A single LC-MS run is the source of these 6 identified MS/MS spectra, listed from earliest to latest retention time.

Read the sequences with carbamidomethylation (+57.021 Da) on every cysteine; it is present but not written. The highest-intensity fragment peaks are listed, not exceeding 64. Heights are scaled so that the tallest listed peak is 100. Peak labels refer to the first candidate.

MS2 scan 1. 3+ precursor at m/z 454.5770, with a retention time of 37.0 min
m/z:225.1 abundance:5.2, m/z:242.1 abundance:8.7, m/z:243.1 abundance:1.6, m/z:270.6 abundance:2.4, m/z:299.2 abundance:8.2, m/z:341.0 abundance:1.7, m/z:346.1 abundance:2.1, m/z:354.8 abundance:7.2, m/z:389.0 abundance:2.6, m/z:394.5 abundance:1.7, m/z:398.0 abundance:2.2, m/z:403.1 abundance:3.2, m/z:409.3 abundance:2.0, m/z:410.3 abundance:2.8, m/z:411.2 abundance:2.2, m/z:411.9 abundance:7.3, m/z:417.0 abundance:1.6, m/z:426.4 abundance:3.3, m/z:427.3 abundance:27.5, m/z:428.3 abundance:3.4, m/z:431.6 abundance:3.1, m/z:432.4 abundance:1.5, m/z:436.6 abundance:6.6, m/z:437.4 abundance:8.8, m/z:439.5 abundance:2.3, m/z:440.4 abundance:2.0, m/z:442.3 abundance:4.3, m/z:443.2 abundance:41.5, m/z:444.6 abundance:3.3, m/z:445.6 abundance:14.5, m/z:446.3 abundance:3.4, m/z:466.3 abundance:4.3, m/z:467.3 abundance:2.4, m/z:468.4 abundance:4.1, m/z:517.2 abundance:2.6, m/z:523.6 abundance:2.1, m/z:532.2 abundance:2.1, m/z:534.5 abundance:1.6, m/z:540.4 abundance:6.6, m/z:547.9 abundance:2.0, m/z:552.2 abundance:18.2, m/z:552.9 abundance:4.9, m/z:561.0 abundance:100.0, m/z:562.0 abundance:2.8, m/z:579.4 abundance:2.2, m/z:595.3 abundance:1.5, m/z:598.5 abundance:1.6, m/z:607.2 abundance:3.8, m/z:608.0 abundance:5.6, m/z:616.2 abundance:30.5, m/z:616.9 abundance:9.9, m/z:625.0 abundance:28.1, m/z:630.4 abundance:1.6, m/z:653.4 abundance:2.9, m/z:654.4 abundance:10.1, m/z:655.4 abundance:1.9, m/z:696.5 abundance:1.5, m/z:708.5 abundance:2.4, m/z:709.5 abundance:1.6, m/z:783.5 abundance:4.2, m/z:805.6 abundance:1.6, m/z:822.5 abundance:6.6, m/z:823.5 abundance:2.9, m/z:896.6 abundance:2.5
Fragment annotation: 299.2 (y2+ +NR[Label:13C(6)15N(4)]), 427.3 (y3+ +Q), 540.4 (y4+ +L), 654.4 (y5+ +N), 783.5 (y6+ +E), 896.6 (y7+ +I), 561.0 (y9++ +SH), 625.0 (y10++ +Q), 242.1 (b2+ +LQ), 466.3 (b4+ +SH), 579.4 (b5+ +I), 708.5 (b6+ +E), 354.8 (b6++), 822.5 (b7+ +N), 411.9 (b7++), 468.4 (b8++ +L), 410.3 (y3-NH3+), 552.2 (y9-H2O++ or y9-NH3++), 428.3 (y3+ iso1), 655.4 (y5+ iso1), 823.5 (b7+ iso1)
Proposed sequence: LQSHIENLQNR[Label:13C(6)15N(4)], probability 99%
Formula: C50[13C]6H94N16[15N]4O19 | Error: +0.4 ppm | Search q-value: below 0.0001

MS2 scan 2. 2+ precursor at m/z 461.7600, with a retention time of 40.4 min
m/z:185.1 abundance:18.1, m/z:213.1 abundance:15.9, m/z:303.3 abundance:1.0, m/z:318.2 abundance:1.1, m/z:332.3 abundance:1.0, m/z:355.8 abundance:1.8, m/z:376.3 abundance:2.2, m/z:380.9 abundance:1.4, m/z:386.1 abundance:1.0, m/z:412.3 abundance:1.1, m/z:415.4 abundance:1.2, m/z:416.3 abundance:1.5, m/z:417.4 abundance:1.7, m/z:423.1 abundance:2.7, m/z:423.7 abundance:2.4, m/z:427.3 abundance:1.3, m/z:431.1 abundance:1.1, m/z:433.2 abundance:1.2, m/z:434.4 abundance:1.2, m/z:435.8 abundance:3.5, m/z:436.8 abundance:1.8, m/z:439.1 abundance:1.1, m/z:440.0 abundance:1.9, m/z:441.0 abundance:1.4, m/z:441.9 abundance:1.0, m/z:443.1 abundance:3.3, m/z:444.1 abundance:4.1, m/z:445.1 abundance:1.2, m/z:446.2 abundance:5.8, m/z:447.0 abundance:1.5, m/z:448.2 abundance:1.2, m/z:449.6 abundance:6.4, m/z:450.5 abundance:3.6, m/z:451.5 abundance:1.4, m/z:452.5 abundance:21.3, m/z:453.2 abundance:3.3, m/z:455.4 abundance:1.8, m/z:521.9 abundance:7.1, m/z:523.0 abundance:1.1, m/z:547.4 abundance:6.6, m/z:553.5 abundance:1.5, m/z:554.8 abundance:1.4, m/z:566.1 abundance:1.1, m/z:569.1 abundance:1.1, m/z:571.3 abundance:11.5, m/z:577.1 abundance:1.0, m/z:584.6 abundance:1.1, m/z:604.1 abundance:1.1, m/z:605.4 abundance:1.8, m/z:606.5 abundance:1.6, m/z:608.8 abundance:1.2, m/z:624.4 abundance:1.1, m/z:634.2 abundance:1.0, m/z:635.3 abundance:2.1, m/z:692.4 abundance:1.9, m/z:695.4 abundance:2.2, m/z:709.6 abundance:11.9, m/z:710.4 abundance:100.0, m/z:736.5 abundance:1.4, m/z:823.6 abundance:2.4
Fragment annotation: 446.2 (y3+ +QYK[Label:13C(6)15N(2)]), 547.4 (y4+ +T), 710.4 (y5+ +Y), 823.6 (y6+ +I), 213.1 (b2+ +VI), 376.3 (b3+ +Y), 185.1 (a2+), 452.5 (precursor-H2O++), 447.0 (y3+ iso1)
Proposed sequence: VIYTQYK[Label:13C(6)15N(2)], probability 99%
Formula: C38[13C]6H67N7[15N]2O12 | Error: +0.4 ppm | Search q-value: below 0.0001

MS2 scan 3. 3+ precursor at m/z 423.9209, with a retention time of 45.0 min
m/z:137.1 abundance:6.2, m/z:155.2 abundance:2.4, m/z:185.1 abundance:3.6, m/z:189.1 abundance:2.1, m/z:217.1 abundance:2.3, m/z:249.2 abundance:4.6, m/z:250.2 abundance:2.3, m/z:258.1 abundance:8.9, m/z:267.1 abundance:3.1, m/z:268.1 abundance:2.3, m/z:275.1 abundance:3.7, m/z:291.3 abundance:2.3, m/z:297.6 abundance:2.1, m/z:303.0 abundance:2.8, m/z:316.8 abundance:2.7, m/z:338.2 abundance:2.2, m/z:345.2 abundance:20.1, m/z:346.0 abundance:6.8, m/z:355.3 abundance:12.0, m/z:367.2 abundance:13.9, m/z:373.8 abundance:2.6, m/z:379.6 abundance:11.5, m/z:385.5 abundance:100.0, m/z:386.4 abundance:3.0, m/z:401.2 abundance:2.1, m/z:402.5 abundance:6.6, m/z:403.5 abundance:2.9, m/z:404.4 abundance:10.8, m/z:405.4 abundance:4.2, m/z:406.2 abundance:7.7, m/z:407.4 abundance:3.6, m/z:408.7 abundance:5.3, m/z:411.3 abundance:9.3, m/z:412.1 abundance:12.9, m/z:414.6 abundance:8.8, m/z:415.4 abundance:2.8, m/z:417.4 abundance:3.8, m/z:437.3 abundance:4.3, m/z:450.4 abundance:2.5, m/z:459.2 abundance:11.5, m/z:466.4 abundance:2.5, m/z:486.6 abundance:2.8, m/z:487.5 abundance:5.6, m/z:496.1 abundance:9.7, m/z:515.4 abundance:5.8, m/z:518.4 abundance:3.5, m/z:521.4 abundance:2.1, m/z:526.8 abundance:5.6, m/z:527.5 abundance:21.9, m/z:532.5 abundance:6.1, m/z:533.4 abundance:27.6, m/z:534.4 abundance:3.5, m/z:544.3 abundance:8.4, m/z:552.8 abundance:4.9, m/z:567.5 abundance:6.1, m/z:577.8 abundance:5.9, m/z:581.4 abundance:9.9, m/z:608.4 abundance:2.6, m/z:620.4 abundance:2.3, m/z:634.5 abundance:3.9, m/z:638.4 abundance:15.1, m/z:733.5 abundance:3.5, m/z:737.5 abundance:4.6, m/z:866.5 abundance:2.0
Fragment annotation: 155.2 (y1+ +K[Label:13C(6)15N(2)]), 404.4 (y3+ +IK[Label:13C(6)15N(2)]), 533.4 (y4+ +E), 316.8 (y5++ +V), 345.2 (y6++ +G), 459.2 (y8++ +ID), 527.5 (y9++ +K[Label:13C(6)15N(2)]), 385.5 (y10+++ +T), 217.1 (b2+ +DT), 466.4 (b4+ +K[Label:13C(6)15N(2)]I), 581.4 (b5+ +D), 638.4 (b6+ +G), 737.5 (b7+ +V), 866.5 (b8+ +E), 515.4 (y4-H2O+), 189.1 (a2+), 405.4 (y3+ iso1), 534.4 (y4+ iso1)
Proposed sequence: DTK[Label:13C(6)15N(2)]IDGVEIK[Label:13C(6)15N(2)]K[Label:13C(6)15N(2)], probability 99%
Formula: C36[13C]18H96N8[15N]6O19 | Error: +0.5 ppm | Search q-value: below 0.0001

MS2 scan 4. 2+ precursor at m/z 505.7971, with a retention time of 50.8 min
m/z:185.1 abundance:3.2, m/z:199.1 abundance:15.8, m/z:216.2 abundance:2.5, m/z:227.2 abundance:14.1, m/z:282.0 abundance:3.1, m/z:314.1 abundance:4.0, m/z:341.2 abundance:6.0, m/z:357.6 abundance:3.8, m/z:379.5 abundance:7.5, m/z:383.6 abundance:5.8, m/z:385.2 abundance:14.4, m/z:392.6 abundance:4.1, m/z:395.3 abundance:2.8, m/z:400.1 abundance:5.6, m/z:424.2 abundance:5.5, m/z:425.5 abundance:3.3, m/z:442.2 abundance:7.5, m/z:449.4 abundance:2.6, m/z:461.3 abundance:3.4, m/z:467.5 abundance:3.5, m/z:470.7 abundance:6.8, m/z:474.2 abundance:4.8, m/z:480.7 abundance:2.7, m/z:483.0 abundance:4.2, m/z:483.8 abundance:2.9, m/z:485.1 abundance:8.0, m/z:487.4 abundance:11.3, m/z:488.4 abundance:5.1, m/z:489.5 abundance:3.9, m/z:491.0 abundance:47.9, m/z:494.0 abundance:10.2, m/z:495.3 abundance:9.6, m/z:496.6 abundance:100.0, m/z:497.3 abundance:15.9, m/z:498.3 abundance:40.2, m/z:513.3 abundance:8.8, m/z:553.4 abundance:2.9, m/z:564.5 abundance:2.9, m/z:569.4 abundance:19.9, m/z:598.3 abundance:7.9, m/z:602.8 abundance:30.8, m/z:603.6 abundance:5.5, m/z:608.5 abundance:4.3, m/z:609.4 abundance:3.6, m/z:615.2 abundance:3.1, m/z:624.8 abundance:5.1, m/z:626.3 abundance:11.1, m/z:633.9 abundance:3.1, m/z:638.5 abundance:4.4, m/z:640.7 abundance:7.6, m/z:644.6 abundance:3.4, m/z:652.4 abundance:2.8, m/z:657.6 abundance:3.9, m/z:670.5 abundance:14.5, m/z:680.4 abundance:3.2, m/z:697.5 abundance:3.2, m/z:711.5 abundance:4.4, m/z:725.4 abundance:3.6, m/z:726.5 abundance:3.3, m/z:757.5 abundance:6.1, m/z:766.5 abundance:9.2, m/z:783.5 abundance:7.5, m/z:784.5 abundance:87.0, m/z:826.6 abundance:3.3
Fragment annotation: 185.1 (y1+ +R[Label:13C(6)15N(4)]), 314.1 (y2+ +E), 385.2 (y3+ +A), 498.3 (y4+ +I), 569.4 (y5+ +A), 670.5 (y6+ +T), 784.5 (y7+ +N), 227.2 (b2+ +LI), 341.2 (b3+ +N), 442.2 (b4+ +T), 513.3 (b5+ +A), 626.3 (b6+ +I), 697.5 (b7+ +A), 826.6 (b8+ +E), 652.4 (y6-H2O+), 766.5 (y7-H2O+), 424.2 (b4-H2O+), 495.3 (b5-H2O+), 608.5 (b6-H2O+), 680.4 (b7-NH3+), 199.1 (a2+), 496.6 (precursor-H2O++)
Proposed sequence: LINTAIAER[Label:13C(6)15N(4)], probability 99%
Formula: C37[13C]6H77N9[15N]4O14 | Error: +0.1 ppm | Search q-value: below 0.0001

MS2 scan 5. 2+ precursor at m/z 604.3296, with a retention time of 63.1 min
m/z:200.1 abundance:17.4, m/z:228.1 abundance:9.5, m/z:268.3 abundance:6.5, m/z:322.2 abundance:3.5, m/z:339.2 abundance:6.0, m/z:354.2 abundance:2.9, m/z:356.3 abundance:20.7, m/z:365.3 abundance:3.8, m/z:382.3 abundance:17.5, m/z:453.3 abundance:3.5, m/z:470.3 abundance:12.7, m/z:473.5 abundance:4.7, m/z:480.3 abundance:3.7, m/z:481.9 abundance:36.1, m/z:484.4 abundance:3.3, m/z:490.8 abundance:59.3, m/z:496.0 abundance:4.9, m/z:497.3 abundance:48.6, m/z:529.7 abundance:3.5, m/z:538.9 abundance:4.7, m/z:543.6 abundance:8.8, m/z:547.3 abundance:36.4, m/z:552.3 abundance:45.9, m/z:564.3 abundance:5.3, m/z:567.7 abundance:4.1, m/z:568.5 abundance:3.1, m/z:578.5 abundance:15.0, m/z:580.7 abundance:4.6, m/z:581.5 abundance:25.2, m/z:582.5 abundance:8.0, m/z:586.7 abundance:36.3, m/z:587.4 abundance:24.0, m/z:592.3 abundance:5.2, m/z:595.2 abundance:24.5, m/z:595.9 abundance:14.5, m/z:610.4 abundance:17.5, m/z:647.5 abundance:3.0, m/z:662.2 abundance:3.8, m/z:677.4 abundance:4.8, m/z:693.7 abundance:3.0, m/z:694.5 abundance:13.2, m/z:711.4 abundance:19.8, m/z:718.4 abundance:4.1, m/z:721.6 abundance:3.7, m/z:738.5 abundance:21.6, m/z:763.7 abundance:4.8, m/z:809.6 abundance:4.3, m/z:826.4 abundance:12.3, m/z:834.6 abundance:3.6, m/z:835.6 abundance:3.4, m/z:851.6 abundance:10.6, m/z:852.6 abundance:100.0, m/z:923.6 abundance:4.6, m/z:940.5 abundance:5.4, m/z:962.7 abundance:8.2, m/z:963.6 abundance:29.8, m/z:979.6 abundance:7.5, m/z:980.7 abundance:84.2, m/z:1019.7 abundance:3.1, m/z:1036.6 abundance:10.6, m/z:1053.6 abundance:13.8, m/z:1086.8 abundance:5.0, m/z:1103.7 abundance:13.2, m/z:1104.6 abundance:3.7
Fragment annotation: 268.3 (y2+ +LK[Label:13C(6)15N(2)]), 382.3 (y3+ +N), 497.3 (y4+ +D), 610.4 (y5+ +I), 738.5 (y6+ +Q), 852.6 (y7+ +N), 980.7 (y8+ +Q), 490.8 (y8++), 547.3 (y9++ +L), 228.1 (b2+ +NL), 356.3 (b3+ +Q), 470.3 (b4+ +N), 711.4 (b6+ +QI), 826.4 (b7+ +D), 940.5 (b8+ +N), 1053.6 (b9+ +L), 365.3 (y3-NH3+), 480.3 (y4-NH3+), 962.7 (y8-H2O+), 963.6 (y8-NH3+), 481.9 (y8-H2O++), 339.2 (b3-NH3+), 453.3 (b4-NH3+), 694.5 (b6-NH3+), 923.6 (b8-NH3+), 1036.6 (b9-NH3+), 200.1 (a2+), 595.2 (precursor-H2O++)
Proposed sequence: NLQNQIDNLK[Label:13C(6)15N(2)], probability 99%
Formula: C44[13C]6H86N14[15N]2O18 | Error: -0.1 ppm | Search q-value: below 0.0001

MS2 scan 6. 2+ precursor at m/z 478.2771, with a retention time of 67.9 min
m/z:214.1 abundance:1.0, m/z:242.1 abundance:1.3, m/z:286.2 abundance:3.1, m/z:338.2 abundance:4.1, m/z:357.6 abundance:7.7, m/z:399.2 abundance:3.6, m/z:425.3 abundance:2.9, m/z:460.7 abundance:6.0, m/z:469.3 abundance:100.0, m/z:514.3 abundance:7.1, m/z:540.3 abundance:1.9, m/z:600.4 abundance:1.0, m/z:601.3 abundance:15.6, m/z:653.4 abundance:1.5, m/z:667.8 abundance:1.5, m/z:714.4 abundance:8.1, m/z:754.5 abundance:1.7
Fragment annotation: 286.2 (y2+ +TR[Label:13C(6)15N(4)]), 399.2 (y3+ +L), 514.3 (y4+ +D), 601.3 (y5+ +S), 714.4 (y6+ +L), 357.6 (y6++), 242.1 (b2+ +QI), 338.2 (b3-NH3+), 425.3 (b4-NH3+), 540.3 (b5-NH3+), 653.4 (b6-NH3+), 754.5 (b7-NH3+), 214.1 (a2+), 469.3 (precursor-H2O++)
Proposed sequence: QILSDLTR[Label:13C(6)15N(4)], probability 99%
Formula: C34[13C]6H72N8[15N]4O14 | Error: +2.4 ppm | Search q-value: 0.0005

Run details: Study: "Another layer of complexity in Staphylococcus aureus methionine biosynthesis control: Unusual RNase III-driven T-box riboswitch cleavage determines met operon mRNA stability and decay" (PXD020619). The sample was obtained from Staphylococcus aureus subsp. aureus str. Newman. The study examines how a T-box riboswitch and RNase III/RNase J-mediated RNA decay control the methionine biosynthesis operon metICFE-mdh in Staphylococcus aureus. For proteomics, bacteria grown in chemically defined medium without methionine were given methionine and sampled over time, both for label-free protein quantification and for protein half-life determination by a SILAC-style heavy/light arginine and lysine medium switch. The sample was digested using trypsin. The fragments were produced by CID. MS2 resolution: low (0.5 m/z tolerance).